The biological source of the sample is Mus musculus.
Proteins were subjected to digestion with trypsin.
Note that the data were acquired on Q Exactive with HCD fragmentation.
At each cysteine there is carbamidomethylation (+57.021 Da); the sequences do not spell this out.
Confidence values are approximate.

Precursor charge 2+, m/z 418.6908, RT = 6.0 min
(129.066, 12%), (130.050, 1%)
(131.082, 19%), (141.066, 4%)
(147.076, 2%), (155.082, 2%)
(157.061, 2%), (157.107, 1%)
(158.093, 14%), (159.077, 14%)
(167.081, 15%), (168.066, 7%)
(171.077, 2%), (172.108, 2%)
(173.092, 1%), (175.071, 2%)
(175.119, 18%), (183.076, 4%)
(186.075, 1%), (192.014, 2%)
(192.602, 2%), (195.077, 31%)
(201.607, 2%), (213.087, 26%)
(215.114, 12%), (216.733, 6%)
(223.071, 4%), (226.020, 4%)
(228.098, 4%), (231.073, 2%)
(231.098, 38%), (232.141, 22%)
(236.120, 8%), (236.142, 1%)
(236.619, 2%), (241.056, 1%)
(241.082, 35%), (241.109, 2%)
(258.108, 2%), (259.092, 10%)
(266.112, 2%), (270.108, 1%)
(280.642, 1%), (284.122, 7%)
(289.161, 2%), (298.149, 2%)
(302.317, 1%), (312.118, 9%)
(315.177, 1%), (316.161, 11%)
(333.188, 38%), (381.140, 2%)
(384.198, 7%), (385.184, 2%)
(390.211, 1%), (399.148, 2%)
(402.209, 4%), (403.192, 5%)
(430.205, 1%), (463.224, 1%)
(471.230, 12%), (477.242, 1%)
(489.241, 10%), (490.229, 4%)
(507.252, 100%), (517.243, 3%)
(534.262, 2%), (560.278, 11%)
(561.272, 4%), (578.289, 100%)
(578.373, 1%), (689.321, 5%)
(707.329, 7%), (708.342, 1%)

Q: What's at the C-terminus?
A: Arginine, written R.

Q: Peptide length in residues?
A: Residue count: 8.

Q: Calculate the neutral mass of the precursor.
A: Computed: 835.367 Da. Method: (m/z − 1.00728) × 2.

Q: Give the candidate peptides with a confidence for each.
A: EEASSTGR
How sure: confident

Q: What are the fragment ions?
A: y6 (578.289), y5 (507.252), a2 (231.098), y3 (333.188), b2-H2O (241.082), y2 (232.141), AS-CO internal (131.082), y1 (175.119), y1-NH3 (158.093), AS internal (159.077), y2-NH3 (215.114), y3-NH3 (316.161), y6-H2O (560.278), b2 (259.092), y5-H2O (489.241), b3-H2O (312.118), y7 (707.329), y4-NH3 (403.192), y7-H2O (689.321), y5-NH3 (490.229), y4-H2O (402.209), AS-H2O internal (141.066), SS-H2O internal (157.061), SS-CO internal (147.076), y4-H2O^2 (201.607), b4-H2O (399.148), SS internal (175.071), y3-H2O (315.177), y1-H2O (157.107), y6-H2O^2 (280.642)

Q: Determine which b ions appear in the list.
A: b2.

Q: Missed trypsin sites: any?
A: No, none.

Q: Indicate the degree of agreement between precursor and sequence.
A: The calculated m/z is 418.6909, so the error is -0.2 ppm.